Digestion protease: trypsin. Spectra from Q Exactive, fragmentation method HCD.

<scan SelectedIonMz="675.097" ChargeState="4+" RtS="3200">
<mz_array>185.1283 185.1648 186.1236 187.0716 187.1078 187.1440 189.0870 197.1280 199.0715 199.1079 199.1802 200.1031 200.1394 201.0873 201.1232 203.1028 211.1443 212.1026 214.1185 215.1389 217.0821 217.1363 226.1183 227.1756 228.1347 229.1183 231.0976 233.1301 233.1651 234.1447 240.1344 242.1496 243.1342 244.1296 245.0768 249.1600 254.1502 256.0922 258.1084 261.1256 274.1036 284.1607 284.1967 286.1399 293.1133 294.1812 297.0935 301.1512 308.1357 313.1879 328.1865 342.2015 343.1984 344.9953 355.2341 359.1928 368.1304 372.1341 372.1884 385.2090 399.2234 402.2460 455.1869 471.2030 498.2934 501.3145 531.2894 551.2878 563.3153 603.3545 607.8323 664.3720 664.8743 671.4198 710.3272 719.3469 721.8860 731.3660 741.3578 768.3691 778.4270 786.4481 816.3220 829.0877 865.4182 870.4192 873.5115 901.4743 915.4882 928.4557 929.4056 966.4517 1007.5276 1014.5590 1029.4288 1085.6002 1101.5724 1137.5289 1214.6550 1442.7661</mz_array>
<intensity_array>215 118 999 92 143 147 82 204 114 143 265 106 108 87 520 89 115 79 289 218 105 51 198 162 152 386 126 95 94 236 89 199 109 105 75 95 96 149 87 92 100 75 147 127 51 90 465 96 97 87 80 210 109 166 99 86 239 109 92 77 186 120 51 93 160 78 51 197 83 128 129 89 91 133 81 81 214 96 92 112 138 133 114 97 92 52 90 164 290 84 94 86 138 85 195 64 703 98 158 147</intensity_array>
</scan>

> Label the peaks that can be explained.
ion	m/z
y2 +SK	234.1447
y6	671.4198
y7 +D	786.4481
y8 +E	915.4882
y9 +W	1101.5724
y9(2+)	551.2878
y10 +I	1214.6550
y10(2+)	607.8323
y11(2+) +L	664.3720
y12 +D	1442.7661
y12(2+)	721.8860
y13(2+) +I	778.4270
y17(2+)	1007.5276
b2 +NV	214.1185
b3 +S	301.1512
b9	1029.4288
y4-NH3(2+)	201.1232
y5-NH3	498.2934
y5-H2O(2+)	249.1600
a2	186.1236
internal DLI	342.2015
internal SM(ox)H	372.1341
internal VSM(ox)H	471.2030
y11(2+) iso1	664.8743

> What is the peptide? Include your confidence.
NVSM(ox)HVTEDLIDLIWEDRPALSK (very strong, 99%)

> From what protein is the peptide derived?
Aminopeptidase (RIL182_03091, C7GEY3), residues 132 to 154.

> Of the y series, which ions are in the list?
y2, y6, y7, y8, y9, y10, y11, y12, y13 and y17.

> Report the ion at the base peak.
Ion: a2. m/z: 186.1236. Corresponds to the first 2 residues (NV), charge 1+, minus CO.

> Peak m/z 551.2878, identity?
It is y9(2+) at m/z 551.2878: the last 9 residues (WEDRPALSK), charge 2+.